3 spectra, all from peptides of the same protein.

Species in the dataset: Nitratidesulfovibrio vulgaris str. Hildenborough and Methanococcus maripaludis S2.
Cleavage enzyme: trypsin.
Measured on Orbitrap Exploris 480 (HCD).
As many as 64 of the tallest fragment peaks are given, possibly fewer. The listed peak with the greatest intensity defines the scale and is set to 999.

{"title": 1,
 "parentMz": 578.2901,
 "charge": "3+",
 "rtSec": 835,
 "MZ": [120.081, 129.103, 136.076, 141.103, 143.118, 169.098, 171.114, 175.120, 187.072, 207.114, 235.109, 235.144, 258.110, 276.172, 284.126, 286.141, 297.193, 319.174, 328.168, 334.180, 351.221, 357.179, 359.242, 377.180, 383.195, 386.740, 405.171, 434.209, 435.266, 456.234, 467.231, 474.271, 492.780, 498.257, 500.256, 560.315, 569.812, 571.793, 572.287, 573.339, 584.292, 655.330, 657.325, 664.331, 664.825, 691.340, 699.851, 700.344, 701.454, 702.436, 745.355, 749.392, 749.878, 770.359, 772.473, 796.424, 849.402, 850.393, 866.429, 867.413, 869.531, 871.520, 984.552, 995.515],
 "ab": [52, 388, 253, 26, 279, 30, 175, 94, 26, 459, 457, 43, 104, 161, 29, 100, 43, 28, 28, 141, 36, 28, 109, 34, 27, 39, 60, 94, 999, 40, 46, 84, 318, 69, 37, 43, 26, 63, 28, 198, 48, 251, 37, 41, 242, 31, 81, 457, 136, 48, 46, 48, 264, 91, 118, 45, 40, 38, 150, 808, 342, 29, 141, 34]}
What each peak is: 175.12: y1+ | 319.17: y3+ | 456.23: y4+ | 584.29: y6+ | 655.33: y7+ | 328.17: y7++ | 770.36: y8+ | 867.41: y9+ | 434.21: y9++ | 995.52: y10+ | 498.26: y10++ | 571.79: y11++ | 664.83: y13++ | 700.34: y14++ | 467.23: y14+++ | 749.88: y15++ | 500.26: y15+++ | 235.11: b2+ | 334.18: b3+ | 849.40: y9-H2O+ | 850.39: y9-NH3+ | 691.34: y14-H2O++ | 207.11: a2+ | 572.29: precursor-H2O+++ | 143.12: internal-VA-CO | 171.11: internal-VA | 187.07: internal-GE | 258.11: internal-AGE | 276.17: internal-FK | 284.13: internal-PN[+0.9840]A | 357.18: internal-VAGE | 120.08: immonium F | 136.08: immonium Y
Interpretation: AYVAGEFKPN[+0.9840]AGAHSGR (confidence 0.99)

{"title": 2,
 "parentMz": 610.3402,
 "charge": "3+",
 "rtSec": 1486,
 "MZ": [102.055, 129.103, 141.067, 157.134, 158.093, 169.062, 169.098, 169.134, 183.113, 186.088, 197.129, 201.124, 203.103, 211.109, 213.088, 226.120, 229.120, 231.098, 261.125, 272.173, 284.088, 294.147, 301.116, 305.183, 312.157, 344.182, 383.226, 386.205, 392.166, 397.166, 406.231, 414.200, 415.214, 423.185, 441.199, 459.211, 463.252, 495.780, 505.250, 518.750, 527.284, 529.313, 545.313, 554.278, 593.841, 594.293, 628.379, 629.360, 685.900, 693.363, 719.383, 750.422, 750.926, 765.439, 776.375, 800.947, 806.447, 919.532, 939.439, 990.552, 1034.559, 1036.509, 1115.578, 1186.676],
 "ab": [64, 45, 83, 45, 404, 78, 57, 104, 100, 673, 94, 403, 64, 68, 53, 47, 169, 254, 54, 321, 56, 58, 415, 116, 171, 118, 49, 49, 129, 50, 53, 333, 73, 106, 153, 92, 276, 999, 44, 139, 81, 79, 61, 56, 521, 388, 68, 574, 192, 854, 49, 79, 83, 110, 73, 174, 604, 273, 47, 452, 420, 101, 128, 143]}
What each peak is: 272.17: y2+ | 529.31: y4+ | 628.38: y5+ | 765.44: y6+ | 383.23: y6++ | 990.55: y8+ | 495.78: y8++ | 545.31: y9++ | 1186.68: y10+ | 593.84: y10++ | 629.36: y11++ | 685.90: y12++ | 750.42: y13++ | 800.95: y14++ | 229.12: b2+ | 459.21: b4+ | 158.09: y1-NH3+ | 211.11: b2-H2O+ | 312.16: b3-H2O+ | 441.20: b4-H2O+ | 102.06: a1+ | 201.12: a2+ | 169.10: internal-AP | 169.13: internal-PV-CO | 197.13: internal-PV | 203.10: internal-TE-CO | 213.09: internal-TE-H2O | 226.12: internal-PQ | 231.10: internal-TE | 344.18: internal-TEI | 719.38: internal-PQHVKE | 750.93: y13++ M+1
Interpretation: EVTEIAPVPQHVKEPR (confidence 0.99)

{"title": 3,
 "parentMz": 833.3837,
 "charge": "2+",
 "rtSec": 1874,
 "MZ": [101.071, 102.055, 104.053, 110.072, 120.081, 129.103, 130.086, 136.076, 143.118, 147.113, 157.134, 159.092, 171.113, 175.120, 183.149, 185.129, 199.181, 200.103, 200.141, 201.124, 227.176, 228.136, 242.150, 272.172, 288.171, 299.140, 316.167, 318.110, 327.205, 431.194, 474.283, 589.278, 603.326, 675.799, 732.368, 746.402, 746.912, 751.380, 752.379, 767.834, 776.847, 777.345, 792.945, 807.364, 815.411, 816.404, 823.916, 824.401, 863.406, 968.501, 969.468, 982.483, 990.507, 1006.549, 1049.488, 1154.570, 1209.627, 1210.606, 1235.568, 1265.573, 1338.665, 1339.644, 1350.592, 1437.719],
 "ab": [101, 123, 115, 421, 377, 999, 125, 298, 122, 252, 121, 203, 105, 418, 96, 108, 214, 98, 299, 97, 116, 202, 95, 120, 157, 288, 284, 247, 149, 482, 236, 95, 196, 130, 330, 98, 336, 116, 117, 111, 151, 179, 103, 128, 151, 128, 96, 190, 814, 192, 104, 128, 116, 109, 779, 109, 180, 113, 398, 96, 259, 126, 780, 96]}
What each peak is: 175.12: y1+ | 474.28: y4+ | 603.33: y5+ | 732.37: y6+ | 863.41: y7+ | 1049.49: y8+ | 1235.57: y9+ | 1350.59: y10+ | 675.80: y10++ | 776.85: y11++ | 316.17: b2+ | 431.19: b3+ | 767.83: y11-H2O++ | 288.17: a2+ | 102.06: immonium E | 104.05: immonium M | 159.09: immonium W | 777.35: y11++ M+1
Interpretation: IW[+15.9949]DWWMEEGKNR (confidence 0.90)

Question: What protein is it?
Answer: Sulfite reductase, dissimilatory-type subunit alpha (dsvA, P45574, Nitratidesulfovibrio vulgaris).

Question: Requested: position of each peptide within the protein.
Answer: AYVAGEFKPNAGAHSGR (253-269), IWDWWMEEGKNR (365-376), EVTEIAPVPQHVKEPR (393-408).

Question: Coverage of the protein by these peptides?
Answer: Coverage by residue: 45 of 437 (10%).